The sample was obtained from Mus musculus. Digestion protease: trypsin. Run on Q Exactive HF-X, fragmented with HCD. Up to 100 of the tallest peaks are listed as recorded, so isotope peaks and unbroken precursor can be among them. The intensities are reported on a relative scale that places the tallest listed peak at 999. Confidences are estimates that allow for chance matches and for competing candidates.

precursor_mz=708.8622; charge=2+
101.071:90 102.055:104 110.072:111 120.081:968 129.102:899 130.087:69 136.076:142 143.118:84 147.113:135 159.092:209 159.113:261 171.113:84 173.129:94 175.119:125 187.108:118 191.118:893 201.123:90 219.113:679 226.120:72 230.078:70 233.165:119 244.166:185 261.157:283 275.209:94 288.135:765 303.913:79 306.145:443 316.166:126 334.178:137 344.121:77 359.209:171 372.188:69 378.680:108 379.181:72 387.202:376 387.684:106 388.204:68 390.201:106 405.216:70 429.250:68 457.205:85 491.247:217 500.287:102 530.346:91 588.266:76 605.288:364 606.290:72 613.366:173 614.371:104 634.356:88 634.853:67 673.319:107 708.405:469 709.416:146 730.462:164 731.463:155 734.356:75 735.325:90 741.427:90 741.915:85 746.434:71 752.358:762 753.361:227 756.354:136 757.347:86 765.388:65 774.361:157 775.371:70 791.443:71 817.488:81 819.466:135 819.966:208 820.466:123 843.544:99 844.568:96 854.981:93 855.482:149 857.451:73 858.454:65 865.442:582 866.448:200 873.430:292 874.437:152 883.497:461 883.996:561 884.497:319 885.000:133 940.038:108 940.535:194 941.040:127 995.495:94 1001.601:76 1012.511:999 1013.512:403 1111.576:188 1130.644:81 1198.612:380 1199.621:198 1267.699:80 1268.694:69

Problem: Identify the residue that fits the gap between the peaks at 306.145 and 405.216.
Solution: Taking the difference yields 99.071, in agreement with valine (V), residue mass 99.068.

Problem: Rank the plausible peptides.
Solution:
1) AFSVFLFNTENK	almost certain

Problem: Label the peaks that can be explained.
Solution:
102.055	imm E
120.081	imm F
129.102	y1-H2O
130.087	y1-NH3
147.113	y1
159.113	int. SV-CO
187.108	int. SV
191.118	a2
219.113	b2
261.157	y2
288.135	b3-H2O
306.145	b3
316.166	int. FSV-H2O
334.178	int. FSV
372.188	y3-H2O
387.202	b4-H2O
388.204	b4-H2O isotope
390.201	y3
405.216	b4
491.247	y4
588.266	y5-NH3
605.288	y5
606.290	y5 isotope
735.325	y6-NH3
752.358	y6
753.361	y6 isotope
865.442	y7
866.448	y7 isotope
1012.511	y8
1013.512	y8 isotope
1111.576	y9
1198.612	y10
1199.621	y10 isotope